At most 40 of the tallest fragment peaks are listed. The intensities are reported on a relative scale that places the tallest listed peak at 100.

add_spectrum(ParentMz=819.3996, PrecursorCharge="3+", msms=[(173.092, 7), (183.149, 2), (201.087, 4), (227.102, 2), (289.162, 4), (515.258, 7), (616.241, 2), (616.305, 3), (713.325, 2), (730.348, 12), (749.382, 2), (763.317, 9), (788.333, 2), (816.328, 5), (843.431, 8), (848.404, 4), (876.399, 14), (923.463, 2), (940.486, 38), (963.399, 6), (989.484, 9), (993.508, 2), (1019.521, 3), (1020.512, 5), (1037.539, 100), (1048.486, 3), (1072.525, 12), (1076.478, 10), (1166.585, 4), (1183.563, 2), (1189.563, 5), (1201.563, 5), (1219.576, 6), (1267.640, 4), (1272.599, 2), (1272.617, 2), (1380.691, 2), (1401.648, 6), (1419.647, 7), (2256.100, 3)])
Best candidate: AEPEDHHFLLTEPPLNTPENR (near certain)
PTMs: none; Molecular formula: C108H162N30O36; Theoretical neutral mass: 2455.1768 Da; Matched intensity: 80%; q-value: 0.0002; Order not fixed by the main ion series: A1-E2, P3-H7, P18-E19, N20-R21
Fragment ions: a_2 173.092 | b_2 201.087 | internal-EP 227.102 | y_2 289.162 | y_4 515.258 | y_5 616.305 | y_6-17 713.325 | y_6 730.348 | internal-PEDHHF 763.317 | a_7 788.333 | b_7 816.328 | y_7 843.431 | y_8-17 923.463 | y_8 940.486 | b_8 963.399 | y_9-18 1019.521 | y_9-17 1020.512 | y_9 1037.539 | a_9 1048.486 | b_9 1076.478 | y_10 1166.585 | b_10 1189.563 | y_11 1267.640 | b_11-18 1272.599 | b_12-18 1401.648 | b_12 1419.647 | y_19 2256.100

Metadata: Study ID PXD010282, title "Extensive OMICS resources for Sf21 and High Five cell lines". Organisms in this study: Spodoptera frugiperda and Trichoplusia ni. Sample details: strain: High Five; material: cells; extract: tryptic peptides, high pH reversed-phase prefractionated; method: MaxQuant Andromeda peak list, HCD FTMS. Digestion: trypsin. Peaks come from MaxQuant's processed lists, in which most multiply charged fragments are given as 1+.